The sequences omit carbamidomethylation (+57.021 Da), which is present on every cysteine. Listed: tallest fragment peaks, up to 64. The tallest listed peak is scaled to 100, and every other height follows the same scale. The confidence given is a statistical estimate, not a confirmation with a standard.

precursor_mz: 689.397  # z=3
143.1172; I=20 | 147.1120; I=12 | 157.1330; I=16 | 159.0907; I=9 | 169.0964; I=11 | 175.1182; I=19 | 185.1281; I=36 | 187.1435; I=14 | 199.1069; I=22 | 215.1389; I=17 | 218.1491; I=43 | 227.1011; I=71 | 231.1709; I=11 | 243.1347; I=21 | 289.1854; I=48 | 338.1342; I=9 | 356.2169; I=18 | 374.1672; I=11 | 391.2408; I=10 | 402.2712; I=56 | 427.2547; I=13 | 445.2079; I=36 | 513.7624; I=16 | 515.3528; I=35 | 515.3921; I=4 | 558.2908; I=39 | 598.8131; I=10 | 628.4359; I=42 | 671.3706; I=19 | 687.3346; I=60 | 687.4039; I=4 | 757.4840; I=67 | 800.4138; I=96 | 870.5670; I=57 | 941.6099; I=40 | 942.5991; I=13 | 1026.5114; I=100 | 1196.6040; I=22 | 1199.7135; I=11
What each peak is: {"y1": 147.1120, "y2": 218.1491, "y3": 289.1854, "y4": 402.2712, "y5": 515.3528, "y6": 628.4359, "y7": 757.4840, "y8": 870.5670, "y9": 941.6099, "b5": 558.2908, "b6": 671.3706, "b7": 800.4138, "b9": 1026.5114, "b11": 1196.6040, "internal AI-CO": 157.1330, "internal AI": 185.1281, "internal PE-CO": 199.1069, "internal IE-CO": 215.1389, "internal PE": 227.1011, "internal IE": 243.1347, "internal LEL": 356.2169, "internal PEF": 374.1672, "internal ALEL": 427.2547, "internal PEFA": 445.2079, "internal PEFAIE": 687.3346}
First choice: IPEFAIEPEVALELLIAAK, 98%
Molecular formula: C98H160N20O28 | Calculated mass: 2065.1711 Da | Intensity explained: 86% | Cleavages seen: 13 of 18 | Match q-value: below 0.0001 | From protein: Elongin-C (PTTT1_LOCUS2970, A0A8J9X0Z1) | Precursor neutral mass: 2065.169 Da | Order not fixed by the main ion series: I1-A5, P8-E9

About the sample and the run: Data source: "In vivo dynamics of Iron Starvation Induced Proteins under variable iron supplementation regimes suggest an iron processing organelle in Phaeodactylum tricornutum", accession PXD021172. Sampled organism(s): Phaeodactylum tricornutum. Sample conditions: material: cells. Proteins were subjected to digestion with trypsin. The mass spectrometer used for acquisition was Q Exactive Plus.